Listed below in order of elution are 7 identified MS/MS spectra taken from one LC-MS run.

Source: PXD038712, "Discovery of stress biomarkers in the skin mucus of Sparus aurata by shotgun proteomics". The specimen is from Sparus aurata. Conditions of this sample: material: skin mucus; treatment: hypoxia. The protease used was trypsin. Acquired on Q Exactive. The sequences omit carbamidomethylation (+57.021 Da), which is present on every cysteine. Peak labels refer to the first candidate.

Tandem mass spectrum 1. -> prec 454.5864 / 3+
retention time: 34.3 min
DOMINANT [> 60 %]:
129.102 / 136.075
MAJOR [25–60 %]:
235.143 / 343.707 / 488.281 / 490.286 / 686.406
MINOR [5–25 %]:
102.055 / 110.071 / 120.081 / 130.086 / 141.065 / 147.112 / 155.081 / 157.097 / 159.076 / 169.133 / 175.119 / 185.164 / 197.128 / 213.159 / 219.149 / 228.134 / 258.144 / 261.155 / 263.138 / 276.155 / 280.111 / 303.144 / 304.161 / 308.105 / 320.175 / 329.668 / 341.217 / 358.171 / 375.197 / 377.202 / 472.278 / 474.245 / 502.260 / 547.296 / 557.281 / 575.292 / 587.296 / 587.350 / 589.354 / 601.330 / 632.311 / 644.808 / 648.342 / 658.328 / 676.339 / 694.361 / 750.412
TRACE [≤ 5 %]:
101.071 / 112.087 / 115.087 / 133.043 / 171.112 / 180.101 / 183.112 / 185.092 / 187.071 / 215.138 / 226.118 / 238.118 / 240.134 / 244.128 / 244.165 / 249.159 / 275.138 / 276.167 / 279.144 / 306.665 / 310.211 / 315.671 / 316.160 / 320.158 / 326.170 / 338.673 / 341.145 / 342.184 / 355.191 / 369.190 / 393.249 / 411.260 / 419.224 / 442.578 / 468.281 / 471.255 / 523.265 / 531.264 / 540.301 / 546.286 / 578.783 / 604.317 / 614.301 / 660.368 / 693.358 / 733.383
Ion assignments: 175.119 y1 +R, 304.161 y2 +E, 375.197 y3 +A, 488.281 y4 +L, 587.350 y5 +V, 393.249 y7²⁺ +VV, 358.171 y3-NH3, 471.255 y4-NH3, 102.055 imm(E), 112.087 imm(R-NH3), 120.081 imm(F)
Ranked matches:
#1 FSPTGSVVVLAER: 99%

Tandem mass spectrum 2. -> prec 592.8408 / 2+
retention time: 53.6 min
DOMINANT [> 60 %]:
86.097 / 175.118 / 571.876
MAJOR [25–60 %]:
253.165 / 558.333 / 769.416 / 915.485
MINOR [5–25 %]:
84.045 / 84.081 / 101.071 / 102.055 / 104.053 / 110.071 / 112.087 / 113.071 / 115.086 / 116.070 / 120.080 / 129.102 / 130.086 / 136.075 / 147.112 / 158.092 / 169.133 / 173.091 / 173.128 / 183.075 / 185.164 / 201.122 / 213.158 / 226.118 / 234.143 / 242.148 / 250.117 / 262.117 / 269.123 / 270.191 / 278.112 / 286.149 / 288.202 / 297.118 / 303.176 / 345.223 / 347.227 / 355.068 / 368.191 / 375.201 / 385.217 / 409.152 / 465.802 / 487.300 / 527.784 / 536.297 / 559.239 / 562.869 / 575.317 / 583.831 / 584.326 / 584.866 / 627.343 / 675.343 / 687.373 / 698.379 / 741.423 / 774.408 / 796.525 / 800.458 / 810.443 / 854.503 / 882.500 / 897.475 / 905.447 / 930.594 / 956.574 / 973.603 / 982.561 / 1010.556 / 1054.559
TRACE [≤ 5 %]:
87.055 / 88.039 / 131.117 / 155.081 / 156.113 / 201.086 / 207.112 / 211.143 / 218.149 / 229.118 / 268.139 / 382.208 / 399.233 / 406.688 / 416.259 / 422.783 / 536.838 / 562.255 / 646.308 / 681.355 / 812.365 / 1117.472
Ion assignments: 175.118 y1 +R, 303.176 y2 +Q, 416.259 y3 +L, 487.300 y4 +A, 558.333 y5 +A, 687.373 y6 +E, 800.458 y7 +L, 915.485 y8 +D, 536.297 y9²⁺ +R, 270.191 b2 +IR, 385.217 b3 +D, 627.343 b5 +LE, 698.379 b6 +A, 769.416 b7 +A, 882.500 b8 +L, 1010.556 b9 +Q, 158.092 y1-NH3, 286.149 y2-NH3, 399.233 y3-NH3, 897.475 y8-H2O, 1054.559 y9-NH3, 527.784 y9-NH3²⁺, 253.165 b2-NH3, 368.191 b3-NH3, 681.355 b6-NH3, 741.423 a7, 854.503 a8, 982.561 a9, 583.831 parent-H2O²⁺, 584.326 parent-NH3²⁺, 173.091 int(EA-CO), 183.075 int(EA-H2O), 201.086 int(EA), 201.122 int(DL-CO), 229.118 int(DL), 242.148 int(LQ), 84.045 imm(E-H2O), 86.097 imm(L/I), 88.039 imm(D), 101.071 imm(Q), 102.055 imm(E), 112.087 imm(R-NH3)
Ranked matches:
#1 IRDLEAALQR: 99%

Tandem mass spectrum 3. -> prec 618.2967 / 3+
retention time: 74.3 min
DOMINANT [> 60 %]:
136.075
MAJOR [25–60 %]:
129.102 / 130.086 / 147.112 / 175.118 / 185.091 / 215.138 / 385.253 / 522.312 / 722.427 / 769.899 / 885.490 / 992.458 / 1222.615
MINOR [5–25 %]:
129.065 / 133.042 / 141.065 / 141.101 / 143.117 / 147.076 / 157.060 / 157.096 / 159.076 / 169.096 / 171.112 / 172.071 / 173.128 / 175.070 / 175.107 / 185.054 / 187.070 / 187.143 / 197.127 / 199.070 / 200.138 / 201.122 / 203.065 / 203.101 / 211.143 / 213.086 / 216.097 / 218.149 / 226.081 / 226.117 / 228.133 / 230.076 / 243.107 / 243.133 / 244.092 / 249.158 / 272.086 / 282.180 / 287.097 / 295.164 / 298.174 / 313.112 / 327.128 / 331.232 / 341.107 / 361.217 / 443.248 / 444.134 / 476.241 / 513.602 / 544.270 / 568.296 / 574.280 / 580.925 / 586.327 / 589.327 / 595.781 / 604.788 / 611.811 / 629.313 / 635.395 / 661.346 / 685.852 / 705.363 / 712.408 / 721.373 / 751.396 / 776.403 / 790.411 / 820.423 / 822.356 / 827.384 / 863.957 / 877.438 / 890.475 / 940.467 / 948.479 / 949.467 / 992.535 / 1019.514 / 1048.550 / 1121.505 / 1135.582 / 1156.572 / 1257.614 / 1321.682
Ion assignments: 175.118 y1 +R, 385.253 y3 +PL, 522.312 y4 +H, 635.395 y5 +L, 722.427 y6 +S, 885.490 y7 +Y, 443.248 y7²⁺, 1048.550 y8 +Y, 1135.582 y9 +S, 568.296 y9²⁺, 1222.615 y10 +S, 611.811 y10²⁺, 1321.682 y11 +V, 661.346 y11²⁺, 175.070 b2 +SS, 157.060 b2-H2O, 272.086 b3-H2O, 444.134 b5-NH3, 147.076 a2, 228.133 int(GAV), 243.107 int(NGA), 287.097 int(DNG), 136.075 imm(Y)
Ranked matches:
#1 SSDNGAVSSYYSLHPLR: 99%
Further peaks fit a co-eluting peptide: TTLPALTHAQMEQTIAK [z=3] - 147.112 y1, 203.101 b2, 218.149 y2, 331.232 y3, 820.423 y7, 948.479 y8, 1019.514 y9, 1156.572 y10, 1257.614 y11

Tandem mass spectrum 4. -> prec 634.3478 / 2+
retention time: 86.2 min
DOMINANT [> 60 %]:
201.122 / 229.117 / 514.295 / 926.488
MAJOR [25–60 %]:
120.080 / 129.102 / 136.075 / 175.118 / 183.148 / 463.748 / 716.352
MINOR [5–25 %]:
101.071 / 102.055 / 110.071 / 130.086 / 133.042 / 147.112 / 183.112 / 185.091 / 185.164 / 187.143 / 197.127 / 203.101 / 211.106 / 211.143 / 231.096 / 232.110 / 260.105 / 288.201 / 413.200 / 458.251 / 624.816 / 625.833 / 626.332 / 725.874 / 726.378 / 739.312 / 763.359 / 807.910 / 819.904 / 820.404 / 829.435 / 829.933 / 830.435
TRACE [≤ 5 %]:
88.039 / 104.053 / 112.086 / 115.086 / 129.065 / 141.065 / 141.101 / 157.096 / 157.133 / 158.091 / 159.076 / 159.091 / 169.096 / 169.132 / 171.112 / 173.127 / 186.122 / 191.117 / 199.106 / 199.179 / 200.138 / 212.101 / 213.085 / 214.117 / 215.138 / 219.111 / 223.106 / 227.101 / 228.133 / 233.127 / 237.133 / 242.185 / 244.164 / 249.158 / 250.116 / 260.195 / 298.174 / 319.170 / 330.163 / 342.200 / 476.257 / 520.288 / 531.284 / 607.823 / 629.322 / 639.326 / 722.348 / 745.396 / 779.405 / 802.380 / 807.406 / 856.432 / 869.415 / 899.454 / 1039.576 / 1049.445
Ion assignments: 175.118 y1 +R, 288.201 y2 +L, 514.295 y4 +PE, 629.322 y5 +D, 716.352 y6 +S, 829.435 y7 +I, 926.488 y8 +P, 463.748 y8²⁺, 1039.576 y9 +I, 520.288 y9²⁺, 229.117 b2 +EV, 342.200 b3 +I, 158.091 y1-NH3, 211.106 b2-H2O, 102.055 a1, 201.122 a2, 625.833 parent-NH3²⁺, 183.148 int(IP-CO), 185.091 int(DP-CO), 199.106 int(PE-CO), 211.143 int(IP), 213.085 int(DP), 227.101 int(PE), 298.174 int(PIS), 413.200 int(PISD), 88.039 imm(D), 112.086 imm(R-NH3), 626.332 parent-NH3²⁺ 13C
Ranked matches:
#1 EVIPISDPELR: 99%

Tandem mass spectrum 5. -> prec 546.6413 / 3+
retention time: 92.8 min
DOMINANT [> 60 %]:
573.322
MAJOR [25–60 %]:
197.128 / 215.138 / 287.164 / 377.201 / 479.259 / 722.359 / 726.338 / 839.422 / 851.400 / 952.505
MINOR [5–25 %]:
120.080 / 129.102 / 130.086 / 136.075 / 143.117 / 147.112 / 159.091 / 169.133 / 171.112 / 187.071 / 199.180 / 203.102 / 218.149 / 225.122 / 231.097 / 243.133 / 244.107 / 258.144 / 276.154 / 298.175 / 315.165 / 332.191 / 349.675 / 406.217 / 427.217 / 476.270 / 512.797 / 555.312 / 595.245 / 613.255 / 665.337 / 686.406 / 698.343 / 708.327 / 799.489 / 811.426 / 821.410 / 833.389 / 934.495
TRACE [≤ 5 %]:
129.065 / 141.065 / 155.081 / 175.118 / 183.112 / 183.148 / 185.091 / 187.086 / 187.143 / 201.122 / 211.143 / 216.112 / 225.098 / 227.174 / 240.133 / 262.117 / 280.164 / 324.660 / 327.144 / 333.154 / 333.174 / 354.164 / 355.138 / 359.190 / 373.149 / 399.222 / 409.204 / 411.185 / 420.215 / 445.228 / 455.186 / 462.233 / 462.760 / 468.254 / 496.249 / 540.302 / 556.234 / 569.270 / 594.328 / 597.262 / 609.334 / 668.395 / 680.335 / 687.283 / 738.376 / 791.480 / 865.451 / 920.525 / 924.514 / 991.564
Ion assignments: 147.112 y1 +K, 276.154 y2 +E, 377.201 y3 +T, 476.270 y4 +V, 573.322 y5 +P, 287.164 y5²⁺, 686.406 y6 +L, 799.489 y7 +L, 231.097 b2 +TE, 455.186 b4 +SH, 556.234 b5 +T, 613.255 b6 +G, 726.338 b7 +L, 839.422 b8 +L, 420.215 b8²⁺, 952.505 b9 +L, 129.102 y1-H2O, 130.086 y1-NH3, 258.144 y2-H2O, 359.190 y3-H2O, 555.312 y5-H2O, 668.395 y6-H2O, 595.245 b6-H2O, 708.327 b7-H2O, 821.410 b8-H2O, 934.495 b9-H2O, 203.102 a2, 698.343 a7, 811.426 a8, 924.514 a9, 143.117 int(GL-CO), 169.133 int(PV-CO), 171.112 int(GL), 183.112 int(VT-H2O), 183.148 int(LP-CO), 197.128 int(PV), 199.180 int(LL-CO), 201.122 int(VT), 211.143 int(LP), 225.098 int(SH), 227.174 int(LL), 280.164 int(PVT-H2O), 298.175 int(PVT), 427.217 int(PVTE)
Ranked matches:
#1 TESHTGLLLLPVTEK: 99%

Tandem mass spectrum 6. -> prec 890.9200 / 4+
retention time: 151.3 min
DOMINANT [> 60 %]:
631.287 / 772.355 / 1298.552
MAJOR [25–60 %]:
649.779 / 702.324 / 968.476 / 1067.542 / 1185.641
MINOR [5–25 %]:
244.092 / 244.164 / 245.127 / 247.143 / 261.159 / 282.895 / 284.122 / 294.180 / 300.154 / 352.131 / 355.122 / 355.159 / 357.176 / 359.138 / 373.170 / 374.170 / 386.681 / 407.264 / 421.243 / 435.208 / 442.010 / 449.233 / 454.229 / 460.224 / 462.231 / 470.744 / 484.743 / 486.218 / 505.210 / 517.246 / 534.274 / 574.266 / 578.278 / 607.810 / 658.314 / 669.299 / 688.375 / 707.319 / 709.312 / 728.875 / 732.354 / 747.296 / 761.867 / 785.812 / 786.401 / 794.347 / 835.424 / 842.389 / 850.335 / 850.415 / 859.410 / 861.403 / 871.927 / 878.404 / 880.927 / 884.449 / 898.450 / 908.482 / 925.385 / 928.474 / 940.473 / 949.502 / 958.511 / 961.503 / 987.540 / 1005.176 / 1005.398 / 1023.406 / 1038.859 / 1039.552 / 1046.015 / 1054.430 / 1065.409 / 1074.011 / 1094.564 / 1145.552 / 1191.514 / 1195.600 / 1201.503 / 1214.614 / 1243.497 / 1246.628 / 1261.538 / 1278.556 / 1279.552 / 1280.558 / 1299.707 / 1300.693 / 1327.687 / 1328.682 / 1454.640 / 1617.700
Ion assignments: 449.233 y4, 578.278 y5 +E, 707.319 y6 +E, 794.347 y7 +S, 925.385 y8 +M, 1054.430 y9 +E, 1201.503 y10 +F, 1298.552 y11 +P, 649.779 y11²⁺, 1454.640 y13 +GV, 1617.700 y14 +Y, 658.314 b6, 772.355 b7 +N, 386.681 b7²⁺, 435.208 b8²⁺ +P, 968.476 b9 +V, 484.743 b9²⁺, 1067.542 b10 +V, 534.274 b10²⁺, 1214.614 b11 +F, 607.810 b11²⁺, 1327.687 b12 +L, 728.875 b13²⁺ +E, 850.415 b15²⁺ +NE, 898.450 b16-NH3²⁺, 1074.011 b19-NH3²⁺, 244.164 a3, 1039.552 a10, 1299.707 a12, 244.092 int(EN), 245.127 int(PF), 247.143 int(VF), 261.159 int(FL), 352.131 int(MYG), 357.176 int(LEN), 374.170 int(ELM), 486.218 int(LENE), 505.210 int(PFEM), 1328.682 b12 13C
Ranked matches:
#1 SAIRDDNPVVFLENELMYGVPFEMSEESQSK: 99%

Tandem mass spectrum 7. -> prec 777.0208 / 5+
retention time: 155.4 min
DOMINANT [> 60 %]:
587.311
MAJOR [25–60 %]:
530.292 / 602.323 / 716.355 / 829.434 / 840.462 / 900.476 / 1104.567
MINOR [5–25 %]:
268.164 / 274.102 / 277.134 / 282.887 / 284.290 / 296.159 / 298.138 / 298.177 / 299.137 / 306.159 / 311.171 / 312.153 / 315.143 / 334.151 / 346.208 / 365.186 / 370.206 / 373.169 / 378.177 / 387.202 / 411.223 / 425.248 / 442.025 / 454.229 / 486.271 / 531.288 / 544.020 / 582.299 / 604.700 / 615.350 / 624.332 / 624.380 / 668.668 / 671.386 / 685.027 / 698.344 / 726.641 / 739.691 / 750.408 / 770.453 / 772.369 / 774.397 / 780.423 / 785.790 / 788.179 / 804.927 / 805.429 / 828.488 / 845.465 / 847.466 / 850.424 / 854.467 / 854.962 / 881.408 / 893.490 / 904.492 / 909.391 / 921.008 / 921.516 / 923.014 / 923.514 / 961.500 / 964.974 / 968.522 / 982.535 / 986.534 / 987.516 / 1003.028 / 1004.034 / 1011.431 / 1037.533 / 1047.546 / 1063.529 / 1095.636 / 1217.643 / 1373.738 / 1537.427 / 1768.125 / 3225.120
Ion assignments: 346.208 y3 +QAK, 530.292 y5 +PS, 587.311 y6 +G, 716.355 y7 +E, 829.434 y8 +I, 900.476 y9 +A, 1047.546 y10 +F, 1104.567 y11 +G, 1217.643 y12 +L, 1373.738 y14 +GV, 315.143 b3 +AWG, 582.299 b6 +PGL, 1037.533 b11, 804.927 b17²⁺, 854.467 b18²⁺ +V, 968.522 b20²⁺ +VE, 698.344 y7-H2O, 845.465 b18-H2O²⁺, 1003.028 b21-H2O²⁺, 268.164 int(PGL), 274.102 int(GTD), 373.169 int(GTDV), 387.202 int(PAAF), 454.229 int(PGLEG), 486.271 int(PAAFV), 805.429 b17²⁺ 13C, 854.962 b18²⁺ 13C
Ranked matches:
#1 AWGPGLEGGIVGKPAAFVVESIGTDVGVLGFAIEGPSQAK: 90%